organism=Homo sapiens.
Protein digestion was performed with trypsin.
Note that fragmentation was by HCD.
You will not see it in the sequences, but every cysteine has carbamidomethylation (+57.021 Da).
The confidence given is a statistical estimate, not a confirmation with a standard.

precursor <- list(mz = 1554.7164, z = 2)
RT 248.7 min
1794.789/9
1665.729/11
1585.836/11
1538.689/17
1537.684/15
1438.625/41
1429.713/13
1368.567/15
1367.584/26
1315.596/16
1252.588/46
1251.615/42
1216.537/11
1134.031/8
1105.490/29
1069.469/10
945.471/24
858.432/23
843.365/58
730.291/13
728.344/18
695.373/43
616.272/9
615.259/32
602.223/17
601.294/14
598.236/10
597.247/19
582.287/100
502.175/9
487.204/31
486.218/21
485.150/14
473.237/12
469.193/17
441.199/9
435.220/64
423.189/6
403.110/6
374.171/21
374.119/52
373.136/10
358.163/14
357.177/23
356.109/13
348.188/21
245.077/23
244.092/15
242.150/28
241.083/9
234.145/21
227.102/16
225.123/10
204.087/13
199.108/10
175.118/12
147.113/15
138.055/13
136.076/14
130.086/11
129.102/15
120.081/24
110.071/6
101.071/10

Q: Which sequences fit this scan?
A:
- LQDEELDPEFVQQVADFCSYIFSNSK: 0.99

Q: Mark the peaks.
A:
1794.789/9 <?>
1665.729/11 <?>
1585.836/11 <?>
1538.689/17 <y13+ isotope>
1537.684/15 <y13+>
1438.625/41 <y12+>
1429.713/13 <?>
1368.567/15 <?>
1367.584/26 <y11+>
1315.596/16 <b11+>
1252.588/46 <?>
1251.615/42 <?>
1216.537/11 <b10+>
1134.031/8 <?>
1105.490/29 <y9+>
1069.469/10 <b9+>
945.471/24 <y8+>
858.432/23 <y7+>
843.365/58 <b7+>
730.291/13 <?>
728.344/18 <b6+>
695.373/43 <y6+>
616.272/9 <?>
615.259/32 <b5+>
602.223/17 <?>
601.294/14 <int. PEFVQ>
598.236/10 <b5-NH3+>
597.247/19 <b5-H2O+>
582.287/100 <y5+>
502.175/9 <int. QDEE>
487.204/31 <int. DEEL>
486.218/21 <b4+>
485.150/14 <?>
473.237/12 <int. PEFV>
469.193/17 <b4-NH3+>
441.199/9 <?>
435.220/64 <y4+>
423.189/6 <?>
403.110/6 <?>
374.171/21 <int. PEF>
374.119/52 <int. DEE>
373.136/10 <int. QDE>
358.163/14 <int. ELD>
357.177/23 <b3+>
356.109/13 <int. DEE-H2O>
348.188/21 <y3+>
245.077/23 <int. DE>
244.092/15 <int. QD>
242.150/28 <b2+>
241.083/9 <?>
234.145/21 <y2+>
227.102/16 <int. PE>
225.123/10 <b2-NH3+>
204.087/13 <?>
199.108/10 <int. PE-CO>
175.118/12 <?>
147.113/15 <y1+>
138.055/13 <?>
136.076/14 <imm Y>
130.086/11 <y1-NH3+>
129.102/15 <y1-H2O+>
120.081/24 <imm F>
110.071/6 <?>
101.071/10 <imm Q>